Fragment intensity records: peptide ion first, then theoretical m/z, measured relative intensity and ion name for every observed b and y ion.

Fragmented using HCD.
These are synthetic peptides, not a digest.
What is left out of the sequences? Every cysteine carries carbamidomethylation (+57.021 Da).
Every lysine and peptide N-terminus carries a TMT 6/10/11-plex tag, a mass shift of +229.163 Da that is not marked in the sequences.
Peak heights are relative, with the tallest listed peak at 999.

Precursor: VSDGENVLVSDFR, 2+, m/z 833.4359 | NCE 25
(175.119 50) y1
(322.187 999) y2
(329.239 140) b1
(416.271 40) b2
(437.214 10) y3
(524.246 40) y4
(531.298 390) b3
(588.319 10) b4
(623.315 20) y5
(717.362 50) b5
(736.399 30) y6
(831.405 40) b6
(835.467 10) y7
(930.473 100) b7
(949.510 40) y8
(1043.557 90) b8
(1135.574 310) y10
(1142.625 110) b9
(1229.657 20) b10
(1250.601 30) y11
(1337.633 160) y12
(1344.684 599) b11
(1491.753 30) b12

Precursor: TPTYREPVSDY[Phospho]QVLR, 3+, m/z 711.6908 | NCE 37
(175.119 999) y1
(288.203 250) y2
(331.218 639) b1
(387.271 80) y3
(424.745 539) b5^2
(489.266 400) b6^2
(515.330 50) y4
(529.318 300) b3
(537.793 100) b7^2
(578.774 70) y9^2
(587.327 330) b8^2
(630.843 120) b9^2
(688.356 839) b10^2
(692.382 160) b4
(721.345 20) y11^2
(758.360 500) y5
(809.871 190) b11^2
(873.387 120) y6
(873.901 330) b12^2
(901.927 300) y14^2
(923.435 130) b13^2
(960.419 490) y7
(977.525 30) b6
(979.977 110) b14^2
(1059.487 80) y8
(1156.540 390) y9
(1285.582 30) y10

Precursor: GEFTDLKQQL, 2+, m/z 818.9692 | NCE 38
(132.102 20) y1
(287.192 140) b1
(416.234 390) b2
(563.303 140) b3
(611.356 180) y8^2
(625.363 440) b7^2
(664.350 120) b4
(689.393 460) b8^2
(745.477 260) y4
(753.422 509) b9^2
(779.377 999) b5
(858.561 509) y5
(892.461 220) b6
(973.588 150) y6
(1074.636 100) y7
(1221.704 180) y8
(1350.747 90) y9